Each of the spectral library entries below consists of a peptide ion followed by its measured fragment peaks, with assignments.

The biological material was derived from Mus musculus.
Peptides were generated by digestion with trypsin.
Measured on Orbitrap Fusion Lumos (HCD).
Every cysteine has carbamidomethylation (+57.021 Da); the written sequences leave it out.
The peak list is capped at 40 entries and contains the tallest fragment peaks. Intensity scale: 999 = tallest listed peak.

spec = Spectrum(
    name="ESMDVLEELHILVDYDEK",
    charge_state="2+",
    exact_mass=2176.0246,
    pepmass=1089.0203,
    masses=np.array([129.102, 147.113, 217.083, 258.145, 276.156, 330.113, 334.107, 391.185, 445.141, 463.151, 544.214, 554.247, 562.222, 576.247, 622.317, 669.277, 735.399, 768.342, 881.428, 948.532, 994.505, 1080.541, 1131.566, 1132.569, 1148.647, 1149.635, 1183.545, 1245.643, 1296.616, 1297.614, 1348.749, 1374.692, 1410.691, 1420.789, 1502.733, 1503.719, 1615.807, 1616.817, 1635.891, 1736.918]),
    heights=np.array([384, 409, 319, 740, 832, 404, 416, 403, 806, 704, 371, 690, 330, 427, 375, 822, 353, 456, 999, 320, 538, 537, 684, 706, 420, 313, 373, 449, 310, 377, 361, 524, 349, 376, 388, 842, 385, 993, 517, 589]),
    label=["y1-H2O", "y1", "b2", "y2-H2O", "y2", "b3-H2O", "internal-SMD", "y3", "b4-H2O", "b4", "b5-H2O", "y4", "b5", "", "", "y5", "", "y6", "y7", "", "y8", "", "y9", "y9 isotope", "", "", "b10", "", "b11", "b11 isotope", "", "", "", "", "y12", "", "y13", "", "", ""]
)
ID confidence: firm

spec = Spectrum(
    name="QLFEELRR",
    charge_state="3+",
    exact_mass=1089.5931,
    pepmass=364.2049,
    masses=np.array([120.081, 129.066, 141.066, 175.119, 196.145, 197.129, 214.152, 222.656, 224.140, 248.649, 249.124, 253.167, 277.119, 278.172, 287.178, 288.204, 314.195, 342.694, 351.700, 358.203, 371.210, 407.222, 416.721, 417.243, 425.234, 427.279, 481.776, 500.254, 528.279, 537.291, 546.290, 556.321, 573.349, 642.358, 667.351, 675.345, 685.363, 693.357, 702.390, 832.428]),
    heights=np.array([851, 56, 50, 355, 428, 397, 90, 390, 151, 42, 168, 46, 102, 54, 238, 52, 109, 154, 453, 207, 65, 70, 47, 45, 999, 135, 131, 66, 59, 44, 55, 210, 49, 51, 43, 50, 226, 109, 43, 50]),
    label=["Imm-F", "", "", "y1", "", "", "", "y3++", "b2-H2O", "", "internal-FE-CO", "", "internal-FE", "y4-H2O++", "y4++", "", "y2-NH3", "y5-H2O++", "y5++", "precursor-H2O+++", "b3-H2O", "", "y6-NH3++", "", "y6++", "y3-NH3", "y7++", "b4-H2O", "internal-EELR", "", "", "y4-NH3", "y4", "", "", "", "y5-NH3", "", "y5", "y6-NH3"]
)
ID confidence: firm

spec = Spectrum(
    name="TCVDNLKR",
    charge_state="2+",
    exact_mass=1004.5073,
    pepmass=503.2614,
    masses=np.array([129.102, 145.097, 147.113, 155.092, 159.091, 166.061, 175.118, 223.155, 227.048, 232.111, 234.087, 234.125, 251.150, 262.085, 266.125, 270.145, 274.187, 303.213, 333.193, 370.191, 379.209, 430.208, 444.229, 447.724, 453.238, 530.341, 531.343, 612.301, 628.345, 629.326, 645.366, 646.369, 728.410, 739.371, 740.354, 744.434, 745.436, 757.381, 779.388, 905.464]),
    heights=np.array([229, 76, 54, 50, 66, 148, 293, 143, 97, 126, 78, 106, 508, 344, 104, 62, 154, 54, 59, 48, 185, 108, 64, 125, 247, 191, 227, 48, 62, 861, 325, 560, 80, 138, 171, 350, 999, 430, 75, 192]),
    label=["", "", "", "", "", "", "y1", "", "", "", "", "", "", "b2", "", "", "", "y2", "", "", "", "", "", "", "", "y4", "", "", "y5-NH3", "", "y5", "", "", "", "", "y6", "", "", "", ""]
)
ID confidence: firm